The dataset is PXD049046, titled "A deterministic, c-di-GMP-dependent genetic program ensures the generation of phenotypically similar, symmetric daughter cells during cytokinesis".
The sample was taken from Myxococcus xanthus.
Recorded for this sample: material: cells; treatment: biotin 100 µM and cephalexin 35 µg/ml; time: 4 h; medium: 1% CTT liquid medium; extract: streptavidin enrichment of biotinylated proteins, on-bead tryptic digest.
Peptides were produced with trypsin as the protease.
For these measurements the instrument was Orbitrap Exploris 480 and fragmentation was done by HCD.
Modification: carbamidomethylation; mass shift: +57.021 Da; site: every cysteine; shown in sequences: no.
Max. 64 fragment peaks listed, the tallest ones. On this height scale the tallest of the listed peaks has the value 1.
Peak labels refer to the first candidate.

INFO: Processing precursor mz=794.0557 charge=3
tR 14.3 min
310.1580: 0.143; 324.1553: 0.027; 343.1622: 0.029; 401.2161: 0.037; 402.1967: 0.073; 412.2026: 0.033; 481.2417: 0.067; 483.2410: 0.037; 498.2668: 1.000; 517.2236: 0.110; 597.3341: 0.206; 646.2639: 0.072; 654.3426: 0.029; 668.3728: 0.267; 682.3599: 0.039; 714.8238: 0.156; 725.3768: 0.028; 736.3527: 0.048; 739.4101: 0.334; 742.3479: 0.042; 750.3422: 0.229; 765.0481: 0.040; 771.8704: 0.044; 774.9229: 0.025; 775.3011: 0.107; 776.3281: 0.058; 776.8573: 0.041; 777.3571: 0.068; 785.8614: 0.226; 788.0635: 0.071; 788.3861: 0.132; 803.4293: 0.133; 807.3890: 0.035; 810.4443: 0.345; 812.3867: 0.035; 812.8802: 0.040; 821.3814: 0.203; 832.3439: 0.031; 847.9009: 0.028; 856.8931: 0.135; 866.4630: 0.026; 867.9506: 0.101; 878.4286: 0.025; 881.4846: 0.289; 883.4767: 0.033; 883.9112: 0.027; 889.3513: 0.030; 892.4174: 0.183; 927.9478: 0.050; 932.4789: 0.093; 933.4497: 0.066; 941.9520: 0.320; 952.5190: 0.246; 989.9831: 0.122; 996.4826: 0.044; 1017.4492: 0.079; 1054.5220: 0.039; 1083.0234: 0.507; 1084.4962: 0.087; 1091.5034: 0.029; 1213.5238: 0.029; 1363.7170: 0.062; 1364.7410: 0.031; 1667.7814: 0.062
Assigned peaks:
  785.8614 y14^2
  821.3814 y15^2
  856.8931 y16^2
  892.4174 y17^2
  927.9478 y18^2
  597.3341 b6
  668.3728 b7
  739.4101 b8
  810.4443 b9
  776.8573 y14-H2O^2
  777.3571 y14-NH3^2
  847.9009 y16-H2O^2
  883.9112 y17-NH3^2
  788.0635 precursor-H2O^3
  788.3861 precursor-NH3^3
Sequence: LPLMAAAAALAFWGCSSNSANTR - 0.60; or something unlisted - 0.40